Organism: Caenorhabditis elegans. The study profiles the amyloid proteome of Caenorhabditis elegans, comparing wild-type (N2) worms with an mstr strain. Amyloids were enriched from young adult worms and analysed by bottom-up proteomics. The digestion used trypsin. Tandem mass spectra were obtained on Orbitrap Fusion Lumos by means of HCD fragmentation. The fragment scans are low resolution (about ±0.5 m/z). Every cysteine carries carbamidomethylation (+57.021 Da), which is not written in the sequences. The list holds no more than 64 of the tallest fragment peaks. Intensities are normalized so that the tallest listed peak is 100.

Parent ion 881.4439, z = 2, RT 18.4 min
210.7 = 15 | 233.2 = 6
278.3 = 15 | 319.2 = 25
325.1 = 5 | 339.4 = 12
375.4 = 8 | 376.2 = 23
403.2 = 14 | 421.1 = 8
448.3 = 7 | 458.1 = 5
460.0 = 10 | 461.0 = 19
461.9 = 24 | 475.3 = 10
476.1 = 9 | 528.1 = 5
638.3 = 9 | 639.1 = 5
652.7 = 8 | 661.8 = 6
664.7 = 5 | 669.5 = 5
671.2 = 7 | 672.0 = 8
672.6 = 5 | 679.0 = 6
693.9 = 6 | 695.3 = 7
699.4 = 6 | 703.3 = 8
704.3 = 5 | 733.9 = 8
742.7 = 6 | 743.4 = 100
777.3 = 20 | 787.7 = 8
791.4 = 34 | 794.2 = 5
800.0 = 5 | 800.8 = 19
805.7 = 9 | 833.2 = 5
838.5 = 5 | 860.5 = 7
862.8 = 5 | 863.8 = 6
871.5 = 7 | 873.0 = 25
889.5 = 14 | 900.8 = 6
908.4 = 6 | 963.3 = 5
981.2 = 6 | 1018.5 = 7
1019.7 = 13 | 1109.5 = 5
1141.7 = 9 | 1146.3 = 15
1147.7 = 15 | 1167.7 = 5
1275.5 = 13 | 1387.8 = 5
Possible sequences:
1) YNPLKKEGEVEVGHY 99%
Modified residues: none
Chemical formula: C80H120N20O25
Calculated monoisotopic mass: 1760.8733 Da
Precursor error: -0.1 ppm
Matched intensity: 25%
From protein: RNAi-Induced Longevity (ril-1, O17694)
Position in protein: 125-139
Organism: Caenorhabditis elegans
Measured neutral mass: 1760.873 Da
Fragment ions: 278.3 -> b2 | 319.2 -> y2 | 376.2 -> y3 | 475.3 -> y4 | 703.3 -> y6 | 791.4 -> b14²⁺ or y14-H2O²⁺ | 800.0 -> y14²⁺ | 871.5 -> y8-H2O | 889.5 -> y8 | 1018.5 -> y9 | 1141.7 -> b10-NH3 | 1146.3 -> y10 | 1387.8 -> y12